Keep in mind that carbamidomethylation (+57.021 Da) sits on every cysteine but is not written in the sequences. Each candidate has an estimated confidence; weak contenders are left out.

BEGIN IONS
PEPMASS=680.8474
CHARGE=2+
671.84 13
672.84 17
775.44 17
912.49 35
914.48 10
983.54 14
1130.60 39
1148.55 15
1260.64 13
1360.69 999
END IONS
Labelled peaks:
775.44 y5
912.49 y6 +H
983.54 y7 +A
1130.60 y8 +F
671.84 p-H2O++
1360.69 p
Peptide candidates:
1) TEFAHK[hydroxyisobutyryl]IWDK - long shot
Observed mass: 1359.680 Da

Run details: The biological material was derived from Mus musculus. The sample: material: kidney. Digestion: trypsin. Run on timsTOF Pro. Fragments with a clear isotope pattern were recalculated as singly charged ions.